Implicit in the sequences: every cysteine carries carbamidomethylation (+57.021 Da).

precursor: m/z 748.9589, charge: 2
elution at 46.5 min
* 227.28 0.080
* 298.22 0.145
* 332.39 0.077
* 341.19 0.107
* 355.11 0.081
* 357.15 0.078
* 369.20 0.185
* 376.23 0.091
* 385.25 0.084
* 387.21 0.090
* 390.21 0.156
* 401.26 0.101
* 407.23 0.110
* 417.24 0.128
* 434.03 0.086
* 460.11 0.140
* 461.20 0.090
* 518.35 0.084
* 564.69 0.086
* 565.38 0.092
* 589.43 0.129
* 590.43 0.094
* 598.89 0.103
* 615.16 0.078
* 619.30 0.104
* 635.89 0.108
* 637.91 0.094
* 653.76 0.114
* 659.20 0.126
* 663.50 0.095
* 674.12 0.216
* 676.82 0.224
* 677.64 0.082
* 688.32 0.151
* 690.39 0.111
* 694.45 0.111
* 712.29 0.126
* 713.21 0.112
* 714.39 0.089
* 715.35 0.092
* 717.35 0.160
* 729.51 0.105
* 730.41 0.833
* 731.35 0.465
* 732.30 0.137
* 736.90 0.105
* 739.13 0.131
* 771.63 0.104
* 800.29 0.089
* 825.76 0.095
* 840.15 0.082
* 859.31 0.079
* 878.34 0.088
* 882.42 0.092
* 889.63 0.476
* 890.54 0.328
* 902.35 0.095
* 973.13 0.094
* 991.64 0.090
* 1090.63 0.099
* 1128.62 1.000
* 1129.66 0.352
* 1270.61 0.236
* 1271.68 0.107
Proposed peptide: ILAAPVELALVIM[Oxidation]K (prob. 0.99)
Modified residues: oxidation on M13
Molecular formula: C70H125N15O18S
Calculated mass: 1495.9048 Da
Cleavages seen: 9 of 13
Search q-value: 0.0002
Source protein: UDP-glucose ceramide glucosyltransferase-like 1 (UGGT1, A0A3Q2GVI2)
Measured neutral mass: 1495.903 Da
Residues the ladder does not order: P5-V6, I12-K14
Explained peaks:
  227.28 b2
  298.22 b3
  341.19 a4
  369.20 b4
  390.21 y3-NH3
  407.23 y3
  565.38 b6
  619.30 y5
  635.89 y12 2+
  690.39 y6
  694.45 b7
  991.64 b10
  1090.63 b11
  1128.62 y10
  1129.66 y10 M+1
  1270.61 y12
  1271.68 y12 M+1

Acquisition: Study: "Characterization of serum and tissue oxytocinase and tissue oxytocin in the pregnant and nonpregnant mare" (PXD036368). This one is from Equus caballus. The protein sample was treated with trypsin for digestion. The spectra were recorded on Orbitrap Fusion. Fragment m/z values are accurate only to about 0.5.